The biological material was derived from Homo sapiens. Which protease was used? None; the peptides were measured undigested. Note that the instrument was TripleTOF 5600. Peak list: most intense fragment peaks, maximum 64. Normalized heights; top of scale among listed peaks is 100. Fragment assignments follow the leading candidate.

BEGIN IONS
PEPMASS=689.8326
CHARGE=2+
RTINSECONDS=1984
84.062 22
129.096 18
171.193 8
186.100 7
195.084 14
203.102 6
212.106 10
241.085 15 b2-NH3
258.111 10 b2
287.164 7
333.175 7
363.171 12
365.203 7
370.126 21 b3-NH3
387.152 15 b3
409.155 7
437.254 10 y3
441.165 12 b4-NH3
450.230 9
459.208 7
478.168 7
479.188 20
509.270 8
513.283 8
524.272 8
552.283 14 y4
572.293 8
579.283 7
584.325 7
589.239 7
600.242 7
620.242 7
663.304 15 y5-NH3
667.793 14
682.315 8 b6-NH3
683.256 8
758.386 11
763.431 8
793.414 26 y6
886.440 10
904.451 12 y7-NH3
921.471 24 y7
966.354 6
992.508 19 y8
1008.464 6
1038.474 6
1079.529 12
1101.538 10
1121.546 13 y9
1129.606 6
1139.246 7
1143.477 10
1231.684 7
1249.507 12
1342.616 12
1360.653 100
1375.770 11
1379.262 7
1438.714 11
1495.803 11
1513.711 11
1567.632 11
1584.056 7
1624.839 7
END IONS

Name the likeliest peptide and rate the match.
QEEAQLQDRVY - 0.99

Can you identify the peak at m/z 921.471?
m/z 921.471 is due to y7, that is, the last 7 residues (QLQDRVY), charge 1+.

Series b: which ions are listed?
b2 and b3.

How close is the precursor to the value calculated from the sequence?
Compared with the calculated m/z (689.8335), the error amounts to -1.3 ppm.